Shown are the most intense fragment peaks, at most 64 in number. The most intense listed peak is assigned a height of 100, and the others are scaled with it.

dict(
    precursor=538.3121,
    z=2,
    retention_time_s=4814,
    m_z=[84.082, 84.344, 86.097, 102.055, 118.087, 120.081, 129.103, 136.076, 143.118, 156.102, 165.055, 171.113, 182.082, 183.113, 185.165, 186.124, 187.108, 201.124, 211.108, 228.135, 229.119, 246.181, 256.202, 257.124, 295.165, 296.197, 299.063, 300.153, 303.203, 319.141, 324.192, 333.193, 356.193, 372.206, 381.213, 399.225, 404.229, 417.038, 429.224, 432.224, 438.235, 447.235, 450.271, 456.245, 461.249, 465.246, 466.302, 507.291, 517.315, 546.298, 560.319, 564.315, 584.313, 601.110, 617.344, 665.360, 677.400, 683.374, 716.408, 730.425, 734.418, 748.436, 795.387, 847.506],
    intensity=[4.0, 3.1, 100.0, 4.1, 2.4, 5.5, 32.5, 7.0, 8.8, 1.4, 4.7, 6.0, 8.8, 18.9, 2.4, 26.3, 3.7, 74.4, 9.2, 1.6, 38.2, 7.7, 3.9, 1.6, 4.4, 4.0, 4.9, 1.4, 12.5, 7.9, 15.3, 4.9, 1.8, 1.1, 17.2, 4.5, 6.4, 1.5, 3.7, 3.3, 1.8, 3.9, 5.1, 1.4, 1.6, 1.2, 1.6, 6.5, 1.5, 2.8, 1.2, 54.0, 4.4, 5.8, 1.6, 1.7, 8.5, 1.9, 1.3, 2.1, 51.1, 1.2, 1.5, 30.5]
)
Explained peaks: 86.097 -> Imm-L/I; 201.124 -> a2; 564.315 -> y6; 734.418 -> y8; 229.119 -> b2; 847.506 -> y9; 186.124 -> GK internal; 381.213 -> b4-H2O; 324.192 -> b3-H2O; 303.203 -> y3; 211.108 -> b2-H2O; 143.118 -> IG-CO internal; 677.400 -> y7; 319.141 -> GGFG internal; 246.181 -> y2; 507.291 -> y5; 171.113 -> IG internal; 120.081 -> Imm-F; 450.271 -> y4; 333.193 -> FGK internal; 399.225 -> b4; 102.055 -> a1; 84.082 -> Imm-K-NH3; 118.087 -> y1; 228.135 -> GIG internal
Top candidate: EVIGIGGFGKV
Reliability: secure, 99%
Calculated monoisotopic mass: 1074.6073 Da | Mass error: +2.1 ppm | Explained intensity: 76% | Bond coverage: 9 of 10 | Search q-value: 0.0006 | Observed mass: 1074.610 Da | Order not shown by the fragments: E1-V2

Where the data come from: The sample was prepared from Homo sapiens. Sample details: extract: MHC class I immunoprecipitated peptides. Keep in mind that nobody digested this sample with a protease before measuring it. Note that the instrument was orbitrap.